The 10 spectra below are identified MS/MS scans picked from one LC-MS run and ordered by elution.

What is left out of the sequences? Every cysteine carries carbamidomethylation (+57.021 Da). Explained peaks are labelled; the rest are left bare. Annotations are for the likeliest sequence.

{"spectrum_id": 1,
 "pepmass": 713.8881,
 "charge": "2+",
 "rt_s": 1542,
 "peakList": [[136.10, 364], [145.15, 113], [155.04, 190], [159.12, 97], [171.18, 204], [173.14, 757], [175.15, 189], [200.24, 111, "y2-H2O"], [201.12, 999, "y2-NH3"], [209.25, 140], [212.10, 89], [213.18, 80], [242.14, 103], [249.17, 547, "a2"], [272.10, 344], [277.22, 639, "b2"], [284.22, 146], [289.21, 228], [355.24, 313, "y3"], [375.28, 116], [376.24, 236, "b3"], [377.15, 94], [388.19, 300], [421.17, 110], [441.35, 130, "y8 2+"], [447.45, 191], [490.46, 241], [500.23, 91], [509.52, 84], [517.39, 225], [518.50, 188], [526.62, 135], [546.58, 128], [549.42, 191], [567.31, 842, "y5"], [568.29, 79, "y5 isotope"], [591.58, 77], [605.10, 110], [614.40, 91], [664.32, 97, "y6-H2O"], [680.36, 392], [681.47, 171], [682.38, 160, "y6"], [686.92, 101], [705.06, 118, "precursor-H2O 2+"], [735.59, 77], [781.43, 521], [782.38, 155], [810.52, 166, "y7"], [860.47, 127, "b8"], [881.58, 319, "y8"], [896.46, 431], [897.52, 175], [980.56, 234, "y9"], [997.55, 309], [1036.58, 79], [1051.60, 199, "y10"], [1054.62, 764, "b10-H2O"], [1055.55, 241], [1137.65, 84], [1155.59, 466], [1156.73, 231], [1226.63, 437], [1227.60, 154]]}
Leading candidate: YLVAVAKDPDHAK [firm, 99%]
Matched intensity: 39%; Protein match: Fumarate reductase/succinate dehydrogenase (MSMEI_3570, I7FMU0); Precursor neutral mass: 1425.762 Da; Order not fixed by the main ion series: Y1-L2, P9-D10, H11-K13

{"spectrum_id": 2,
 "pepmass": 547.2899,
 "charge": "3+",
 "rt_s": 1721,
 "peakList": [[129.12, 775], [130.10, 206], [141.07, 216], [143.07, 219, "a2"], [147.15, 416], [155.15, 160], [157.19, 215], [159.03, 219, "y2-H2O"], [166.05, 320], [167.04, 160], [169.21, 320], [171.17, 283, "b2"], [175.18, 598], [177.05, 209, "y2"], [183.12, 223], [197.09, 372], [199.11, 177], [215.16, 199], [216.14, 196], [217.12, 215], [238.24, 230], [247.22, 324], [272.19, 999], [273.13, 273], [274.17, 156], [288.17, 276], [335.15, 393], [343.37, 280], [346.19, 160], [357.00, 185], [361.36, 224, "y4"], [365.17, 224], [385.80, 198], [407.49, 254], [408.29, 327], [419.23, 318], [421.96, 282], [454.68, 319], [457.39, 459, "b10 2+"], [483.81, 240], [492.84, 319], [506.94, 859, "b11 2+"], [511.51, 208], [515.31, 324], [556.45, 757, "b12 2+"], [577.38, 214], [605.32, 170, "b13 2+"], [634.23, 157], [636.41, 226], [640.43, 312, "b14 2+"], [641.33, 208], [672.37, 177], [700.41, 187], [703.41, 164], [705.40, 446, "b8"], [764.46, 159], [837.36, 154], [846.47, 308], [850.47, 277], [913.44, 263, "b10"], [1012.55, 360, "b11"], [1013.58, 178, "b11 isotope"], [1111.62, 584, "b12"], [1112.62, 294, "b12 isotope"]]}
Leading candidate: VASGPVHGAHVVPAPSAS [firm, 99%]
Matched intensity: 31%; Protein match: 4-diphosphocytidyl-2-C-methyl-D-erythritol kinase (ispE, A0R3D7); Precursor neutral mass: 1638.848 Da; Order not fixed by the main ion series: V1-A2, S3-G8, A9-H10, P15-S16, A17-S18

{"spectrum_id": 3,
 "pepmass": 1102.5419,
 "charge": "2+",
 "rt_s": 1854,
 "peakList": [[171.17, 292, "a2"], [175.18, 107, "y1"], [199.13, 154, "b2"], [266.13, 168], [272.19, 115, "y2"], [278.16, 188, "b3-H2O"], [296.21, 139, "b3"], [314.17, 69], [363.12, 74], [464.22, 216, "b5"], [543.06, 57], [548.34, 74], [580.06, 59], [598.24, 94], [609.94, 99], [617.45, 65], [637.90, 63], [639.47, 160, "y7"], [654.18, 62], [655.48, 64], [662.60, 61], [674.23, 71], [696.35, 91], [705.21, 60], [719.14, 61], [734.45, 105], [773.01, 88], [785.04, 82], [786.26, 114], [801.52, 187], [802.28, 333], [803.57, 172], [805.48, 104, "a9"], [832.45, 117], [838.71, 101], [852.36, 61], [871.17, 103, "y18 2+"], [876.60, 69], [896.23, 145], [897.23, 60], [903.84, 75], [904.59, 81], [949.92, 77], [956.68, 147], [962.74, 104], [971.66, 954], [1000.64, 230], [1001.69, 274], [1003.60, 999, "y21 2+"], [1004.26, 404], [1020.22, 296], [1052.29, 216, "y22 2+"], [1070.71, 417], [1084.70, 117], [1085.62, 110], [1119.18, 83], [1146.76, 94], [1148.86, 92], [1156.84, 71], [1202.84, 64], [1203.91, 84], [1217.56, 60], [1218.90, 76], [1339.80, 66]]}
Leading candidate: TPPPAPANSSQAPTTM[Oxidation]GPAAAPR [good, 90%]
Matched intensity: 29%; Precursor neutral mass: 2203.069 Da; Order not fixed by the main ion series: P4-A5, P6-M16, G17-A21

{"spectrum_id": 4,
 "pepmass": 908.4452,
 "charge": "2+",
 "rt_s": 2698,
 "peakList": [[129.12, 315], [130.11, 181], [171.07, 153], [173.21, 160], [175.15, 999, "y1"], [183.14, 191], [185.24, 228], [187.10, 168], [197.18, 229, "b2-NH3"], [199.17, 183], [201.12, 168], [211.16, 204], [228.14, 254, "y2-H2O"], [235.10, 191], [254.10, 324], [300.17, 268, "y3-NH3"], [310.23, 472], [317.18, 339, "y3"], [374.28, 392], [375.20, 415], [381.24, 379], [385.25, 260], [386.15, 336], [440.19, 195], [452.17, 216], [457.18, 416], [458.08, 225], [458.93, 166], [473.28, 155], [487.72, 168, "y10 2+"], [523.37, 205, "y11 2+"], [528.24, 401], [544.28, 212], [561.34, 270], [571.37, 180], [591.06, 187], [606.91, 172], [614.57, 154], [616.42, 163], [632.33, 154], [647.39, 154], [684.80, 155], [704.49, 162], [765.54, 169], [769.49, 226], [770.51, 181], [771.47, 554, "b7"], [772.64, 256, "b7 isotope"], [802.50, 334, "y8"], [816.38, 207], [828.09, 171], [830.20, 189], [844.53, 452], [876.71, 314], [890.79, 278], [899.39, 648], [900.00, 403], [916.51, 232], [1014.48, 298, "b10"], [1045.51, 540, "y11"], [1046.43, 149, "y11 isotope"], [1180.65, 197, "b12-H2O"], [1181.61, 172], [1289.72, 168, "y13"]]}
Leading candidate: GRVTLEDAGDLAEGDAAR [good, 90%]
Matched intensity: 29%; Protein match: Pirin-like protein (MSMEI_0208, I7G2N8); Precursor neutral mass: 1814.876 Da; Order not fixed by the main ion series: G1-L5, E6-D7, G9-D10, L11-D15

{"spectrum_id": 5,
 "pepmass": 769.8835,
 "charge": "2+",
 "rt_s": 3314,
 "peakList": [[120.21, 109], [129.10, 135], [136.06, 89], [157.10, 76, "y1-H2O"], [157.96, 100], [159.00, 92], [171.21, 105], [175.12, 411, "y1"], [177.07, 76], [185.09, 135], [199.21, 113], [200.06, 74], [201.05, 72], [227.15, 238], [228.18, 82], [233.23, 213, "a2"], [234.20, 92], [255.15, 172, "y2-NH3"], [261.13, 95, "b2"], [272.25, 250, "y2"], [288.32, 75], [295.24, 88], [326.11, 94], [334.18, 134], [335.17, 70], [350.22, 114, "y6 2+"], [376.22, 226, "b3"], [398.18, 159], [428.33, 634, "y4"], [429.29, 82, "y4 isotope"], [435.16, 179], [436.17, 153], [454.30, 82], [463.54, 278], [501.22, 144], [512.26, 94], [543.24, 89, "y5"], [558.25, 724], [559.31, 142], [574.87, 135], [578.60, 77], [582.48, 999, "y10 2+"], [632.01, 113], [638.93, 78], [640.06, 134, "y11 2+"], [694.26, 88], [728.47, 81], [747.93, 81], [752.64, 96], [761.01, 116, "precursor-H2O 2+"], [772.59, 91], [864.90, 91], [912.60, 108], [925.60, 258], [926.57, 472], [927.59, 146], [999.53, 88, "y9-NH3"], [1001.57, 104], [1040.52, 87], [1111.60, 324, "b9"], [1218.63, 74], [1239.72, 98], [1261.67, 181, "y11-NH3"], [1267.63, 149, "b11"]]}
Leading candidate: FLDFSTERDGVPR [firm, 99%]
Matched intensity: 41%; Protein match: Long-chain-fatty-acid--AMP ligase FadD32 (fadD32, A0R618); Precursor neutral mass: 1537.752 Da; Order not fixed by the main ion series: F1-L2, F4-E7, G10-V11

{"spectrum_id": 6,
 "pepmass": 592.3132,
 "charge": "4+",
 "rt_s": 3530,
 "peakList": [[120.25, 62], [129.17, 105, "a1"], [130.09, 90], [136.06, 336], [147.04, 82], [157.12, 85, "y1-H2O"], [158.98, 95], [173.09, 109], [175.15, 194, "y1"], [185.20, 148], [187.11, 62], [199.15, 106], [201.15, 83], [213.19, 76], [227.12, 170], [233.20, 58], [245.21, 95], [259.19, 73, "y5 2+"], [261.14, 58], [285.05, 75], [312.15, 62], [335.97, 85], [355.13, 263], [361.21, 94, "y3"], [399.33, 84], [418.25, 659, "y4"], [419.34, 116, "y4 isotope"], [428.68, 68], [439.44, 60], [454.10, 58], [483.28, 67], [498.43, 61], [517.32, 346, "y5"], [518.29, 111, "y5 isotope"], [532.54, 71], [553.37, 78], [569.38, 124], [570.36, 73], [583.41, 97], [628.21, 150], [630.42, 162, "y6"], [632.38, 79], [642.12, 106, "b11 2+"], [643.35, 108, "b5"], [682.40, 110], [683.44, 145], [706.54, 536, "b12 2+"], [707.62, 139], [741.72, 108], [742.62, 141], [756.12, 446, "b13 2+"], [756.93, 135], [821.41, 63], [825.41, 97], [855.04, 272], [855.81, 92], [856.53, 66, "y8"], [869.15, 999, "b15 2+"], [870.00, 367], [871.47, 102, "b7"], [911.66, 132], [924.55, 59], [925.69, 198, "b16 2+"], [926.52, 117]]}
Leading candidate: REELDVEGPRTEVPELVGVSR [firm, 99%]
Matched intensity: 47%; Protein match: Aminopeptidase N (MSMEI_4573, I7FI17); Precursor neutral mass: 2365.224 Da; Order not fixed by the main ion series: R1-D5, V6-E7, G8-T11, P14-E15, V19-S20

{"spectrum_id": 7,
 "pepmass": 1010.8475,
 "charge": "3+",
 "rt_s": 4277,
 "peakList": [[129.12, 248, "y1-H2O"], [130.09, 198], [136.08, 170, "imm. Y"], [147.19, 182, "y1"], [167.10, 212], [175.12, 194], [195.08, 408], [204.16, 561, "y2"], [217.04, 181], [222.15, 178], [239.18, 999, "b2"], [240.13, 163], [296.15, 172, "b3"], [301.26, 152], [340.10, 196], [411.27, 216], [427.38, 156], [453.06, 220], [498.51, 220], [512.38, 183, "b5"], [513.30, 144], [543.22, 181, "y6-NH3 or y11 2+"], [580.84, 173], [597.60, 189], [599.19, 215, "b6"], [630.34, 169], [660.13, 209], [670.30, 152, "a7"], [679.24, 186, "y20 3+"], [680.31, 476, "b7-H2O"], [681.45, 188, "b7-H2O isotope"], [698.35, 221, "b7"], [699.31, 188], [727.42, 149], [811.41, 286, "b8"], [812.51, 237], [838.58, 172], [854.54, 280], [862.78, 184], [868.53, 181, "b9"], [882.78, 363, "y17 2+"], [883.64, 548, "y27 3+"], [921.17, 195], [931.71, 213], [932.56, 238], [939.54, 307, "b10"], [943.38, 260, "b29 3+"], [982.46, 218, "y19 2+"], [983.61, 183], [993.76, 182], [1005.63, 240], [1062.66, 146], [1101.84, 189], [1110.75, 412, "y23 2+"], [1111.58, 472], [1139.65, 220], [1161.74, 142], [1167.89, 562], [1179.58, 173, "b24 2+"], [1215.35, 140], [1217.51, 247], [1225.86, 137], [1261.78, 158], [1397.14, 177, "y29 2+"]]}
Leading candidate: THGSESVIGAGATVGPFTYLRPGTNLGADGK [firm, 99%]
Matched intensity: 46%; Protein match: Bifunctional protein GlmU (glmU, A0R3C7); Precursor neutral mass: 3029.521 Da; Order not fixed by the main ion series: T1-H2, T13-V14, G15-T24, N25-D29

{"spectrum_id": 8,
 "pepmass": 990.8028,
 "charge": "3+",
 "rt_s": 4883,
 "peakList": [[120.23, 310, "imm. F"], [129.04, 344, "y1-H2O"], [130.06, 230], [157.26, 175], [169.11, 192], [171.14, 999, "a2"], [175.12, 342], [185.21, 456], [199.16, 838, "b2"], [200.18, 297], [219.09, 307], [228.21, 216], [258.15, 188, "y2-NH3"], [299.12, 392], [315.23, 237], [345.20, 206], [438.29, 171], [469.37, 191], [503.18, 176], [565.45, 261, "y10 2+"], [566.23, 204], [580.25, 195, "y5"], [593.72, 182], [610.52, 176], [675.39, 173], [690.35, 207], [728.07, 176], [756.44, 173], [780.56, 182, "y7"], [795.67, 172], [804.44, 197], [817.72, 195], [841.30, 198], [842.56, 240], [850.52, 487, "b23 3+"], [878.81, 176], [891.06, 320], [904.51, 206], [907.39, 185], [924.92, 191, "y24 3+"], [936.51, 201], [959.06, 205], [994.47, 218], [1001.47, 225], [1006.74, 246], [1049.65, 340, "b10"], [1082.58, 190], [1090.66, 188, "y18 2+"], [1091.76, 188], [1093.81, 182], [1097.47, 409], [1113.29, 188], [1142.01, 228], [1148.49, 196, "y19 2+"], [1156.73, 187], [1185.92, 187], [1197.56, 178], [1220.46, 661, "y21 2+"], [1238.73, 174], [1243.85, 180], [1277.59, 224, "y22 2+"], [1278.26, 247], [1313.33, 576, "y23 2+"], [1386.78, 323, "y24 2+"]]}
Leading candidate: VVFADGSDEEYERLCAHLVEAGTFQK [good, 90%]
Matched intensity: 38%; Protein match: Phosphoenolpyruvate carboxykinase [GTP] (pckG, A0QP32); Precursor neutral mass: 2969.387 Da; Order not fixed by the main ion series: G6-S7, Y11-A16, H17-V19, E20-A21, G22-T23, F24-K26

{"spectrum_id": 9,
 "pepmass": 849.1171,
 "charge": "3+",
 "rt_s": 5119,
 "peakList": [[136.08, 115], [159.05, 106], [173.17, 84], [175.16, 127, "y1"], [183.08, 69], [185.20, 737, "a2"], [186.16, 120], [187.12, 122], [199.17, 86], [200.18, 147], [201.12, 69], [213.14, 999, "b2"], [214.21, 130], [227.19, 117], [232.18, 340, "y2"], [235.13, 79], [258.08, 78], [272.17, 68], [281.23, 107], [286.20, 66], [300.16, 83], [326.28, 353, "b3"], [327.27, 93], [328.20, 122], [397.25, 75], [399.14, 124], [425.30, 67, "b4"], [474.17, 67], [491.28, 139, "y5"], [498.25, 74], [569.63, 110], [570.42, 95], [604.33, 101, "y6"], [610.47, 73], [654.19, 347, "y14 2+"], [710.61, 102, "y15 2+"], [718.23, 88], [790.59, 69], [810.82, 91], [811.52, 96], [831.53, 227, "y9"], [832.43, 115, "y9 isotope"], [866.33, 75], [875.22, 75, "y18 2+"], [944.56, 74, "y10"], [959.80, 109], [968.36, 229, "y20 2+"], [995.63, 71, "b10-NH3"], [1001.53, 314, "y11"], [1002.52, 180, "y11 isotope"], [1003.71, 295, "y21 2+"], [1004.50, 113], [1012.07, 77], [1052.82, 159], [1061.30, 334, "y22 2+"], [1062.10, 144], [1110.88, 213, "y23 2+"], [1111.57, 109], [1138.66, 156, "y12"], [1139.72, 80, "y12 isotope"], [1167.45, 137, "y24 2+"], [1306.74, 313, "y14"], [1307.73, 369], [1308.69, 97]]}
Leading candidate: VLLVDAGEQSNLPAHGIGGLLGSDGR [firm, 99%]
Matched intensity: 60%; Protein match: Methyltransferase type 11 (MSMEI_4202, I7GD84); Precursor neutral mass: 2544.329 Da; Order not fixed by the main ion series: V1-L2, G7-E8, Q9-N11, P13-A14, G18-L20, G22-D24

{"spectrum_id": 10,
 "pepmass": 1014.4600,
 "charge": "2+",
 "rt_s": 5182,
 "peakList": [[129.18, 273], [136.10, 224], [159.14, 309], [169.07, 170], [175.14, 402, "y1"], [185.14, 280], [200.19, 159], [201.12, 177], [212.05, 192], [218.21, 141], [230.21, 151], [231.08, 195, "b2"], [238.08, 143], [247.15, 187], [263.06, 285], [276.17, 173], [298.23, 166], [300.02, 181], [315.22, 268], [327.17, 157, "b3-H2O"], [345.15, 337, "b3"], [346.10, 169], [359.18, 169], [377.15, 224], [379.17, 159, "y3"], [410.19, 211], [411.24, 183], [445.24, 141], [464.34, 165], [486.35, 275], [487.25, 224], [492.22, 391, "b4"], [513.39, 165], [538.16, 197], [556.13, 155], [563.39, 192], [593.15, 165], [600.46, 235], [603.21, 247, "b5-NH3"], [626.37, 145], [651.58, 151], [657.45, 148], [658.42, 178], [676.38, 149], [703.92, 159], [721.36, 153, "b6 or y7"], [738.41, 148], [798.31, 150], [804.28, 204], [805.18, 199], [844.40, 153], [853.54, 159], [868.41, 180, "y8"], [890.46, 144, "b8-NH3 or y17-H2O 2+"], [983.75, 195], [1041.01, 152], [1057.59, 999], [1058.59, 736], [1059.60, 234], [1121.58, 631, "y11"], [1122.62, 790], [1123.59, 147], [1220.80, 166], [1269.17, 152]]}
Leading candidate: DDNFQTSVPGVFVAGDM[Oxidation]GR [firm, 99%]
Matched intensity: 20%; Protein match: Glutamate synthase, small subunit (MSMEG_6458, A0R683); Precursor neutral mass: 2026.905 Da; Order not fixed by the main ion series: Q5-V8, P9-V11, F12-D16, M17-G18

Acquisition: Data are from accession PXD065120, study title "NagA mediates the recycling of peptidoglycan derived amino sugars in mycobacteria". Organism: Mycolicibacterium smegmatis. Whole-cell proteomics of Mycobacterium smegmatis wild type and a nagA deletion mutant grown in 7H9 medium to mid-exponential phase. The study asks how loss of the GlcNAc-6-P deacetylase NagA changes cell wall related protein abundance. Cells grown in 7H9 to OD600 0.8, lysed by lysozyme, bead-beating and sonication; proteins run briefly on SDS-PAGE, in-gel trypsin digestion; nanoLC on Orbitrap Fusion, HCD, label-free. The sample: material: whole cells; medium: Middlebrook 7H9; time: mid-exponential phase (OD600 0.8); genotype: wild type. Proteolytic enzyme: trypsin. For these measurements the instrument was Orbitrap Fusion. Fragment tolerance: 0.5 m/z.